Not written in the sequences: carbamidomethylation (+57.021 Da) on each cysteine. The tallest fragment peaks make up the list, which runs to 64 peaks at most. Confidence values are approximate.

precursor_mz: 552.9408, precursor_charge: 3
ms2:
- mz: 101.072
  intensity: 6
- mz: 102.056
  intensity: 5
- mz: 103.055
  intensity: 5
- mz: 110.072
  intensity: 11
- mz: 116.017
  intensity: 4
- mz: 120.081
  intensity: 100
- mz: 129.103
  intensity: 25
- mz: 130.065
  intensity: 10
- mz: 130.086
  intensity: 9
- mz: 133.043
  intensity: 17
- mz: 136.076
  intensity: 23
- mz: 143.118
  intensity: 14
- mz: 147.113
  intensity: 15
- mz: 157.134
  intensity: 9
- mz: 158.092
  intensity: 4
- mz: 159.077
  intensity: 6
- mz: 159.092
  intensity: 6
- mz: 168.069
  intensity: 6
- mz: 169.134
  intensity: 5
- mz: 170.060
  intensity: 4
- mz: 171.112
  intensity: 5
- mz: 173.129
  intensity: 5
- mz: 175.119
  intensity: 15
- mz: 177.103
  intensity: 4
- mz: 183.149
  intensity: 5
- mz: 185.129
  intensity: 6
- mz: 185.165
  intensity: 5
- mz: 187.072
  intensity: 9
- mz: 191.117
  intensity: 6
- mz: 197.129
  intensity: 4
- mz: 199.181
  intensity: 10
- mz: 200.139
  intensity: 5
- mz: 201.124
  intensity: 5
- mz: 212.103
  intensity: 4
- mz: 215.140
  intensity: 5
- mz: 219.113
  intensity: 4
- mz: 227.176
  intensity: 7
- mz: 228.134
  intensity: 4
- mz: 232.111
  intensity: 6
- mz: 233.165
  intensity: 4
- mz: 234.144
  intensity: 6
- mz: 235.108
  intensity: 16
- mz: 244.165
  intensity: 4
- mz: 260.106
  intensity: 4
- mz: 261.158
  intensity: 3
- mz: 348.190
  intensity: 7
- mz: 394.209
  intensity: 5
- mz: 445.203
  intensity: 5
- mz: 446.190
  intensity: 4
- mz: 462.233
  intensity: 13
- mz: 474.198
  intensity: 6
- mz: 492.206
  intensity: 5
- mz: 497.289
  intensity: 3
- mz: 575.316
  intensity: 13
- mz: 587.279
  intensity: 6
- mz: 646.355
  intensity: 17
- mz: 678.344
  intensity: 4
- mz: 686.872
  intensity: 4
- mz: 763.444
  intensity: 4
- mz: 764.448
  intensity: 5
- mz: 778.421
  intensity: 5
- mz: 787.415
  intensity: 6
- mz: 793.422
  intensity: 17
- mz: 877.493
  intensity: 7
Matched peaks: 147.113 (y(1)), 234.144 (y(2)), 348.190 (y(3)), 462.233 (y(4)), 575.316 (y(5)), 646.355 (y(6)), 793.422 (y(7)), 159.077 (b(2)), 492.206 (b(5)), 129.103 (y(1)-H2O), 130.086 (y(1)-NH3), 445.203 (y(4)-NH3), 474.198 (b(5)-H2O), 587.279 (b(6)-H2O), 102.056 (immonium E), 120.081 (immonium F), 133.043 (immonium C(cam))
Peptide: TGEGFLCVFAINNSK
Estimated confidence: 99%
Could also be: none found
Modified residues: only the fixed ones | Theoretical neutral mass: 1655.7977 Da | Precursor error: +1.7 ppm | Share of listed intensity explained: 48% | Bond coverage: 9 of 14 | Organism: Homo sapiens | Measured neutral mass: 1655.801 Da

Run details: The sample analysed here came from Homo sapiens. Sample conditions: material: liver tissue; method: LC-MS/MS, Q Exactive HF. Digested with trypsin. Fragmentation = HCD.